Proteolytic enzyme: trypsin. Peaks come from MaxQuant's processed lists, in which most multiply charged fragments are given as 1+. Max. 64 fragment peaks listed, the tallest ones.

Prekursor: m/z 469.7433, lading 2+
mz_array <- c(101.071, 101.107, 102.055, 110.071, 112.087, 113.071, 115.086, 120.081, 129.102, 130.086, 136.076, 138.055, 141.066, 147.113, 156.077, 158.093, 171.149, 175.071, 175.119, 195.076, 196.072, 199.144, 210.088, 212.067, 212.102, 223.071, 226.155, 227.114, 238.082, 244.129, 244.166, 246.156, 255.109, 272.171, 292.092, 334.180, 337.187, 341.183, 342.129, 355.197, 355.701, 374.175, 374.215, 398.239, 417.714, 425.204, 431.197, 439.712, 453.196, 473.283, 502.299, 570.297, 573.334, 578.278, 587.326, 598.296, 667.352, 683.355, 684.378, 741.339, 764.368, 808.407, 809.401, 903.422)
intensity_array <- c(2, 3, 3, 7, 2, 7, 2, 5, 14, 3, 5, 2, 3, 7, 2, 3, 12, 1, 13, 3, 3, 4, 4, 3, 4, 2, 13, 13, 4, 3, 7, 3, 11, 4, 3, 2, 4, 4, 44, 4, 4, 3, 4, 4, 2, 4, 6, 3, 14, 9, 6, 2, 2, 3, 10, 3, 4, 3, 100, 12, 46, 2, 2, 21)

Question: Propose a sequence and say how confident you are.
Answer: (+26)-NNPNVQAR
Confidence: very likely, 85%

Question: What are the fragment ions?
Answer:
- y1 +R, 175.119
- y2 +A, 246.156
- y3 +Q, 374.215
- y4 +V, 473.283
- y5 +N, 587.326
- y6 +P, 684.378
- b1 +(+26)-N, 141.066
- b2 +N, 255.109
- b7, 764.368
- y1-NH3, 158.093
- y5-NH3, 570.297
- y6-NH3, 667.352
- y6-NH3++, 334.180
- b2-NH3, 238.082
- a1, 113.071
- a2, 227.114
- internal NP, 212.102
- imm Q, 101.071
- imm R-NH3, 112.087